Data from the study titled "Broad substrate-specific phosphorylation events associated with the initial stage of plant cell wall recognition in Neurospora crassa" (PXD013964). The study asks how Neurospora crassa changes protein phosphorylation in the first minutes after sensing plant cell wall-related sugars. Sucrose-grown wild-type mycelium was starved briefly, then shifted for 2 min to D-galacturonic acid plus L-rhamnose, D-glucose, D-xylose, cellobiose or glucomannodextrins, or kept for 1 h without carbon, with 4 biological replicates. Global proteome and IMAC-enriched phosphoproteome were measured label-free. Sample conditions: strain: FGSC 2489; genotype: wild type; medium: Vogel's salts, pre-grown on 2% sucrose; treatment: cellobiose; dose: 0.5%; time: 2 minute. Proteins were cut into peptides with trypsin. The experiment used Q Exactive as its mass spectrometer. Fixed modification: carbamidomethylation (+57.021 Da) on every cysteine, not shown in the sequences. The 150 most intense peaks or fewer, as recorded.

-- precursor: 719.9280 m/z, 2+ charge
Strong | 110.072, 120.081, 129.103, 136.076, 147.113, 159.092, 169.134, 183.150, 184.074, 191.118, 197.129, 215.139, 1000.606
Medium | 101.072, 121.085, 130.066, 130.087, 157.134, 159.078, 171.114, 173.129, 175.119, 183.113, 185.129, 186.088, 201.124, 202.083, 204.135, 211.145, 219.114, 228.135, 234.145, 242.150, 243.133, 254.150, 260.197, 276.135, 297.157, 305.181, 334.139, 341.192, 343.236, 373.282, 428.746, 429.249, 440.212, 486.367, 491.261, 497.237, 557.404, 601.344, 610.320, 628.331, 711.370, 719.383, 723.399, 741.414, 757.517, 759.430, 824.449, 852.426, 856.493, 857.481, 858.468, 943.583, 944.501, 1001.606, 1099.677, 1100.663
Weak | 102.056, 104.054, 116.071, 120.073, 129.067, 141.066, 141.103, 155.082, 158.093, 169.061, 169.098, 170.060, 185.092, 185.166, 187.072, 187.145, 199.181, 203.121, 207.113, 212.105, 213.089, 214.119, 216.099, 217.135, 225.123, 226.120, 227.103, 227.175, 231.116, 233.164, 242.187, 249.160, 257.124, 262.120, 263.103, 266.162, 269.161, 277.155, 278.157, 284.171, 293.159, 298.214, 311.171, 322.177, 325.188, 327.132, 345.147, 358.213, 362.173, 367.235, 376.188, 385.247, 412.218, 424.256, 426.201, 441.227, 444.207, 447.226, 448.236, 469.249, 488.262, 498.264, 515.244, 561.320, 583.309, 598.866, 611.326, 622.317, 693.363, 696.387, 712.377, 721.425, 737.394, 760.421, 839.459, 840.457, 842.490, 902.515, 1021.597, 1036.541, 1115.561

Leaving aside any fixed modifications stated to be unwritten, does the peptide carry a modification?
No, there is none to report.

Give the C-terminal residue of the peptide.
Lysine, symbol K.

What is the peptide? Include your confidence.
ELPVGGETVALLLK
How sure: 0.99
Could also be: none found

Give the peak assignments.
a1+ = 102.056; y1-H2O+ = 129.103; y1-NH3+ = 130.087; y1+ = 147.113; a2+ = 215.139; b2-H2O+ = 225.123; y2-H2O+ = 242.187; b2+ = 243.133; y2+ = 260.197; b3-H2O+ = 322.177; y3+ = 373.282; y4+ = 486.367; y5+ = 557.404; y12++ = 598.866; y7+ = 757.517; y9+ = 943.583; y10+ = 1000.606; y10+ iso1 = 1001.606; y11+ = 1099.677

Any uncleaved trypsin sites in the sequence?
None present.

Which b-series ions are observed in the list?
b2.

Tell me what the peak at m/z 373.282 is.
The ion at m/z 373.282 is y3+, corresponding to the last 3 residues (LLK), charge 1+.

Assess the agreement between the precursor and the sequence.
Computed m/z 719.9294, giving -2.0 ppm error.